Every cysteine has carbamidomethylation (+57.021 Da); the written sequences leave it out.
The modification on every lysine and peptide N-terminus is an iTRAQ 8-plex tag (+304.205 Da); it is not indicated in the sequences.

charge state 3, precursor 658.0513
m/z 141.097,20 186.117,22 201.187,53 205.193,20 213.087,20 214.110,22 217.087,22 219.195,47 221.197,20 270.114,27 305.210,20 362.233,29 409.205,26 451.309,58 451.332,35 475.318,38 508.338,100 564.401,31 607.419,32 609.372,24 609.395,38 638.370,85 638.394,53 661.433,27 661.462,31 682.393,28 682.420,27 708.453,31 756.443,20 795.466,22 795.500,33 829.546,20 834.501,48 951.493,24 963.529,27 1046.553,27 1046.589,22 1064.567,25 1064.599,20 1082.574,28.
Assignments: 508.338 -> y2 +GK, 607.419 -> y3 +V, 708.453 -> y4 +T, 795.500 -> y5 +S, 362.233 -> b1 +G, 475.318 -> b2 +L, 638.370 -> b3 +Y, 834.501 -> b5 +PV, 963.529 -> b6 +E, 1064.599 -> b7 +T, 1046.589 -> b7-H2O, 305.210 -> intact tag
Candidates:
#1 GLYPVETISTVGK (confidence 99%)
Mass error: -9.2 ppm; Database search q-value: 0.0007; Residues whose order the peaks leave open: P4-V5, G12-K13

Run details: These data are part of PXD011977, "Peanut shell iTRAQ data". Species: Arachis hypogaea. The sample: run type: fraction series; material: shell; extract: high-pH reversed-phase peptide fraction; itraq channels: mixed treatment conditions. Digestion protease: trypsin. Data acquired on TripleTOF 5600.